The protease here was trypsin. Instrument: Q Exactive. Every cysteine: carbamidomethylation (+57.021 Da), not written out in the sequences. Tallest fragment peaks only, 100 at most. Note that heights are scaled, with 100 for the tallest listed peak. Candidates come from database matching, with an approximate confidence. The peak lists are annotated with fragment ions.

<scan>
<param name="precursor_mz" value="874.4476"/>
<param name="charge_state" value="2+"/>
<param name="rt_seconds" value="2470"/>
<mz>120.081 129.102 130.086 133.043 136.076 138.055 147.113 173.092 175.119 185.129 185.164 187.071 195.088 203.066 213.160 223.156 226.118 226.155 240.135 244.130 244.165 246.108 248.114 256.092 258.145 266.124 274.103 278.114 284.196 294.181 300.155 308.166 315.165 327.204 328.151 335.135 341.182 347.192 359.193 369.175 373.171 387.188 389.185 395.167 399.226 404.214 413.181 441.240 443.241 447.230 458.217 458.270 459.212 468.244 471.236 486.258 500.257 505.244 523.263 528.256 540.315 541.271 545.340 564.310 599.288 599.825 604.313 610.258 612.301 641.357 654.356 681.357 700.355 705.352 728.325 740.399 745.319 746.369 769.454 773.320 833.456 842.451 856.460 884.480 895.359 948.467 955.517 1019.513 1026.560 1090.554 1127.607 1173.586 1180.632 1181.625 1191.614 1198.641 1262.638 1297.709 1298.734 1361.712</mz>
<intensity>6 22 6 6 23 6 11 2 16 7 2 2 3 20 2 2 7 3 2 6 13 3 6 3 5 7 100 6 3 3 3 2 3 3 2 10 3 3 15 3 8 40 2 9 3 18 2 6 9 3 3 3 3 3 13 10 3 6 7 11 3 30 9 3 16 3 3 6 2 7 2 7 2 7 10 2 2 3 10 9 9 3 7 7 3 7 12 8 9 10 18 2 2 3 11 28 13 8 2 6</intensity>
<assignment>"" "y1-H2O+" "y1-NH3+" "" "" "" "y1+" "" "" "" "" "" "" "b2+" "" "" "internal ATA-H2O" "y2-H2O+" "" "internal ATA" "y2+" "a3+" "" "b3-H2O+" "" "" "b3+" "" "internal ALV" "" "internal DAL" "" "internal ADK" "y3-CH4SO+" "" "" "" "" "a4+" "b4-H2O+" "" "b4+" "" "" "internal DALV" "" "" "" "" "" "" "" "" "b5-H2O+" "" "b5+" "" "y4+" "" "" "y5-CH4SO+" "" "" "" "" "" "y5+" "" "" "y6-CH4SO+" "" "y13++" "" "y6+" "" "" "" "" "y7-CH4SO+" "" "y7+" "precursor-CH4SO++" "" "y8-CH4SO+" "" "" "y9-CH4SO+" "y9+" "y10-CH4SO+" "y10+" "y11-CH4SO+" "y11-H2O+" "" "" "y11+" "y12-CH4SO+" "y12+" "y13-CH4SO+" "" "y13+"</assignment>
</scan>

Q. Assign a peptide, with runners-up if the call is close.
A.
#1 SDALVATAADKTVNM[+15.9949]PK: secure, 99%

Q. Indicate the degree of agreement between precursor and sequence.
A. Theoretical m/z = 874.4484, thus error = -0.9 ppm.